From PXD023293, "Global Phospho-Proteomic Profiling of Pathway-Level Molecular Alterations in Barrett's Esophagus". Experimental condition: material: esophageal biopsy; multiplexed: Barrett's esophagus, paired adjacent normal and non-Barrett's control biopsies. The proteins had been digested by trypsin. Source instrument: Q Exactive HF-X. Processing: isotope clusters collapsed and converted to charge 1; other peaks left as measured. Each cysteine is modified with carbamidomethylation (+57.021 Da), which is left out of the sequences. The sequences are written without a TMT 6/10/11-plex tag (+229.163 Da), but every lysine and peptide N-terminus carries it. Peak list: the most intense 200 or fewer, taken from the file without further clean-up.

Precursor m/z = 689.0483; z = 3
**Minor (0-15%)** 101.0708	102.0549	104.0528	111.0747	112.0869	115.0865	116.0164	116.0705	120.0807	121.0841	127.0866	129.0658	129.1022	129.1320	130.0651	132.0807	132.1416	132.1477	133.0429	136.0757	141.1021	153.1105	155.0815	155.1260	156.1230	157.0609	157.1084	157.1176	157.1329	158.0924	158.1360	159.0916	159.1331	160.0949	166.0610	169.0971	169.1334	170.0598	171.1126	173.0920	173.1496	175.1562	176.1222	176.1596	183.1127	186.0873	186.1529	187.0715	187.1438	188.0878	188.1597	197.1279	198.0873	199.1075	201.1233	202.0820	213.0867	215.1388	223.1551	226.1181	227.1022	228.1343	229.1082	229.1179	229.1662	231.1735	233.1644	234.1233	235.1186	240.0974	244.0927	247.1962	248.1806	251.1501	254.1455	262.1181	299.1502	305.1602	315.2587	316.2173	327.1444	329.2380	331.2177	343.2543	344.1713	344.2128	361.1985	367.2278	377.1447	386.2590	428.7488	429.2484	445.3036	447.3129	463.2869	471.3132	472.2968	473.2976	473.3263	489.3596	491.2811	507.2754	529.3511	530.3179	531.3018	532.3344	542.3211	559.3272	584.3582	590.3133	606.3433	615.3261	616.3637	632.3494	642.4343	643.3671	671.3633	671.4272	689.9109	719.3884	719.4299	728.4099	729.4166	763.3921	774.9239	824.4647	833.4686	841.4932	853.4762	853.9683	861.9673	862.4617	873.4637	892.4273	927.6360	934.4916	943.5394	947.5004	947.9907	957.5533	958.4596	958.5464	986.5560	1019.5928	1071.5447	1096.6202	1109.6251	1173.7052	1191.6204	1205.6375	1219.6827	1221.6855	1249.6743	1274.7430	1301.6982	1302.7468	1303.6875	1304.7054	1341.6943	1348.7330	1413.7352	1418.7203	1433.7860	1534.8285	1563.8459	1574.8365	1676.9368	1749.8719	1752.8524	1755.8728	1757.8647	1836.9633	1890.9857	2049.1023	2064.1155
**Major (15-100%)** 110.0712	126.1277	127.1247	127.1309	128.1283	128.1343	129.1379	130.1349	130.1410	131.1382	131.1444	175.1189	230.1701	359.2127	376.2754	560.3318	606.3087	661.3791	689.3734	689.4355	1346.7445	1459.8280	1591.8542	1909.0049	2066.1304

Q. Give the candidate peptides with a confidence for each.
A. NFDIPKEMTGIWR
Confidence in the match: very high

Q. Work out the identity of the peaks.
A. y1 at 175.12 | y2 at 361.20 | y4 at 531.30 | y5 at 632.35 | y6 at 763.39 | y7 at 892.43 | y9 at 1346.74 | y10 at 1459.83 | b1 at 344.21 | b2 at 491.28 | b3 at 606.31 | b4 at 719.39 | b6 at 1173.71 | b7 at 1302.75 | b8 at 1433.79 | b9 at 1534.83 | b10 at 1591.85 | y1-H2O at 157.11 | y1-NH3 at 158.09 | y2-NH3 at 344.17 | y5-NH3 at 615.33 | b7-NH3++ at 643.37 | a1 at 316.22 | a2 at 463.29 | a7 at 1274.74 | PKE internal at 584.36 | PKEMTG internal at 873.46 | E immonium at 102.05 | M immonium at 104.05 | R-NH3 immonium at 112.09 | F immonium at 120.08 | W immonium at 159.09 | tag ion at 230.17 | tag reporter at 126.13 | tag reporter at 127.12 | tag reporter at 127.13 | tag reporter at 128.13 | tag reporter at 128.13 | tag reporter at 129.13 | tag reporter at 129.14 | tag reporter at 130.13 | tag reporter at 130.14 | tag reporter at 131.14 | tag reporter at 131.14 | F immonium M+1 at 121.08 | tag reporter M+1 at 132.14 | tag reporter M+1 at 132.15 | W immonium M+1 at 160.09 | y1 M+1 at 176.12 | tag ion M+1 at 231.17

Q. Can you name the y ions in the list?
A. y1, y2, y4, y5, y6, y7, y9 and y10.

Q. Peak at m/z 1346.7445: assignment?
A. That peak, m/z 1346.7445, is y9: the last 9 residues (PKEMTGIWR), charge 1+.